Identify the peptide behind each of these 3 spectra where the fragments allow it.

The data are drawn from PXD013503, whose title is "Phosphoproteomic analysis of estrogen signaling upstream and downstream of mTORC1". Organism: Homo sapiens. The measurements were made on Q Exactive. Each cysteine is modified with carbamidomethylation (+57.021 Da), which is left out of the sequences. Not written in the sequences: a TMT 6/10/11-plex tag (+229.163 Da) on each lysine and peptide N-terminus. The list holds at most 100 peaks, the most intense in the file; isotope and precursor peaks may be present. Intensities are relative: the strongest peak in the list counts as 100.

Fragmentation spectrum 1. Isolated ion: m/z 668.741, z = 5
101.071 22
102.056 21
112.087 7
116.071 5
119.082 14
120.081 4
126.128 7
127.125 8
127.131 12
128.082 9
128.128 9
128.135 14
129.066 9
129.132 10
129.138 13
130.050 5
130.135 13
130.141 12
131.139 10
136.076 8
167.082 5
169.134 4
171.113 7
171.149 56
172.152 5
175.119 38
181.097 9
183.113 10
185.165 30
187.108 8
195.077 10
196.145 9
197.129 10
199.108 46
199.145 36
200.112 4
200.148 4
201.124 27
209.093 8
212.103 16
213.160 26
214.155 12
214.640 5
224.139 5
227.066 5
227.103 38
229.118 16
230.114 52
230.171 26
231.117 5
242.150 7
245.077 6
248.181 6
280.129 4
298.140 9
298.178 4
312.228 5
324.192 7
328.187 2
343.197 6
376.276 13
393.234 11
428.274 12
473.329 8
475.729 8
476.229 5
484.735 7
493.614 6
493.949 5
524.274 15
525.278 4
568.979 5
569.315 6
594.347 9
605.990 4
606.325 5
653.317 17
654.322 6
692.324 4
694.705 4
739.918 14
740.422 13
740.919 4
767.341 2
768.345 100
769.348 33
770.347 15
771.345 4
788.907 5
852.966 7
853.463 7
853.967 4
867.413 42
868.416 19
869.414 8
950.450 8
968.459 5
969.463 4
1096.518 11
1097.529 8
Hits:
* YMEDVTQIVVEPEPTAEEKPS(+79.97)PRR isolated at M+1 [almost certain, 98%]
Bond coverage: 12 of 23
Explained peaks: 101.071 imm Q | 102.056 imm E | 112.087 imm R-NH3 | 126.128 tag reporter | 127.125 tag reporter | 127.131 tag reporter | 128.128 tag reporter | 128.135 tag reporter | 129.132 tag reporter | 129.138 tag reporter | 130.135 tag reporter | 130.141 tag reporter | 131.139 tag reporter | 136.076 imm Y | 175.119 y1 | 214.640 y3^2 | 230.171 tag ion | 298.140 y4^2 | 312.228 int. IVV | 328.187 int. VVE | 343.197 int. TQI | 393.234 b1 | 428.274 y3 | 524.274 b2 | 525.278 b2 iso1 | 594.347 y5-H3PO4 | 653.317 b3 | 654.322 b3 iso1 | 692.324 y5 | 739.918 y11-H3PO4^2 | 740.422 y11-H3PO4^2 iso1 | 740.919 y11-H3PO4^2 iso2 | 768.345 b4 | 769.348 b4 iso1 | 770.347 b4 iso2 | 771.345 b4 iso3 | 788.907 y11^2 | 852.966 y13-H3PO4^2 | 853.463 y13-H3PO4^2 iso1 | 853.967 y13-H3PO4^2 iso2 | 867.413 b5 | 868.416 b5 iso1 | 869.414 b5 iso2 | 950.450 b6-H2O | 968.459 b6 | 969.463 b6 iso1 | 1096.518 b7 | 1097.529 b7 iso1

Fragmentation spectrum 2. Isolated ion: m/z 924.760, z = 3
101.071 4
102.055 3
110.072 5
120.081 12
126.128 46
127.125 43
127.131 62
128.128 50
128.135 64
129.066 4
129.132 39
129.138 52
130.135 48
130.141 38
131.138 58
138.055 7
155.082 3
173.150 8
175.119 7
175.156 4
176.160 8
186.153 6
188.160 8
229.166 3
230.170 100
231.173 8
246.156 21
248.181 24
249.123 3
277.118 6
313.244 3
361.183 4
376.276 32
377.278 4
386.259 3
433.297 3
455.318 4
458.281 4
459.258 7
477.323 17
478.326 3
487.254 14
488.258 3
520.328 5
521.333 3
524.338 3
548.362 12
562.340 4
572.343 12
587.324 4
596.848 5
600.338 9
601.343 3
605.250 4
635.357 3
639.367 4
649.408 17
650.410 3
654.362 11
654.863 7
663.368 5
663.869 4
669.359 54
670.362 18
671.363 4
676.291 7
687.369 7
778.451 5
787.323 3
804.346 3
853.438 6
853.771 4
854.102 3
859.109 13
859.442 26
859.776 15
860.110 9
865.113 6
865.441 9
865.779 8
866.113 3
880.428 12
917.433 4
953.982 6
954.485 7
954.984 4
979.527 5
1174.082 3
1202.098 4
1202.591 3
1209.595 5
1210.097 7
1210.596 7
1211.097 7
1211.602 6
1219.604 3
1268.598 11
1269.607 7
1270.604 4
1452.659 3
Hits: unassigned

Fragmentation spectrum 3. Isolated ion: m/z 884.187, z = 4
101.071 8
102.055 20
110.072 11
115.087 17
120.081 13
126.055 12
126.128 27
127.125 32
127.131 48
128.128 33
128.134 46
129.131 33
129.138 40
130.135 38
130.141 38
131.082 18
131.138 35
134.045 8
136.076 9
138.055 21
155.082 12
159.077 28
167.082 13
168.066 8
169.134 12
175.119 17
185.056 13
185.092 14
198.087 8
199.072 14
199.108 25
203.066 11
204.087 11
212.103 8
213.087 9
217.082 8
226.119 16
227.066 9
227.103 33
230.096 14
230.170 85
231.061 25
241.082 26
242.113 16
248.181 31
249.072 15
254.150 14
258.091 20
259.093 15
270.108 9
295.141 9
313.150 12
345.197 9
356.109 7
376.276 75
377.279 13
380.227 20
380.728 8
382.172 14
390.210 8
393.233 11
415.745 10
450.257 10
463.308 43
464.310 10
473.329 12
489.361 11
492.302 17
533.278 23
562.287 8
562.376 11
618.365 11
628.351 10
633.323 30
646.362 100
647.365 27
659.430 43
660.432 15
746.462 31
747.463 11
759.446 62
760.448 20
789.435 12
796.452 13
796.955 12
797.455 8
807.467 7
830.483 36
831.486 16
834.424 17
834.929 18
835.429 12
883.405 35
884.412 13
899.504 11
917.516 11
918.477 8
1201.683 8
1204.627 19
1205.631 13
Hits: not identified